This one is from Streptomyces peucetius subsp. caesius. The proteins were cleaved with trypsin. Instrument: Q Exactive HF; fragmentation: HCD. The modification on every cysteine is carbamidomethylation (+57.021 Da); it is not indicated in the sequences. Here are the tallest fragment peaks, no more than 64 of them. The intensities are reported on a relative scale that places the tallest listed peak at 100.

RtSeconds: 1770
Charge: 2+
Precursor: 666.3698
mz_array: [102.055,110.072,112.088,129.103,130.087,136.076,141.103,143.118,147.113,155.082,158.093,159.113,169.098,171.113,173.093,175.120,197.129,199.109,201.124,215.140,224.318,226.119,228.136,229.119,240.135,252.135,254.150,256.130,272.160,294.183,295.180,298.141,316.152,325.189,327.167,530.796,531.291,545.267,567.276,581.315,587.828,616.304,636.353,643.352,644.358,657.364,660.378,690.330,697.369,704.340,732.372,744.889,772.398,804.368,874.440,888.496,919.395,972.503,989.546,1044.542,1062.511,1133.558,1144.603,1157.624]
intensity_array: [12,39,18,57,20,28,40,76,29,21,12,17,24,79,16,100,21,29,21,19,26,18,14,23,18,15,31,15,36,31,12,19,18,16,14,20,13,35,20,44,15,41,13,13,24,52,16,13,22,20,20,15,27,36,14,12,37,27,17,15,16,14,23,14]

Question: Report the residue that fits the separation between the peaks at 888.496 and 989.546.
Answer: That is a gap of 101.050, so it matches threonine (T) (residue mass 101.048).

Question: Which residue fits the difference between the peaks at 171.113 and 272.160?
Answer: That is a gap of 101.047, so it matches threonine (T) (residue mass 101.048).

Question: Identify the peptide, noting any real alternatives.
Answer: AVTATVESLRER (99%)

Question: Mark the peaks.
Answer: 175.120 [y1] | 171.113 [b2] | 143.118 [a2] | 657.364 [parent-H2O++] | 581.315 [y10++] | 272.160 [b3] | 254.150 [b3-H2O] | 772.398 [y6-NH3] | 972.503 [y8-NH3] | 1144.603 [y10-NH3] | 530.796 [y9++] | 298.141 [VES-H2O internal] | 112.088 [imm. R-NH3] | 316.152 [VES internal] | 989.546 [y8] | 660.378 [y5] | 325.189 [b4-H2O] | 1157.624 [b11] | 643.352 [y5-NH3] | 102.055 [imm. E] | 158.093 [y1-NH3] | 888.496 [y7]
Probably mixed in: TPAGMAVHTGDFK, 2+, precursor 666.33. Ions: 147.113 [y1] | 199.109 [b2] | 294.183 [y2] | 327.167 [b4] | 567.276 [y5] | 704.340 [y6] | 874.440 [y8] | 1062.511 [y10]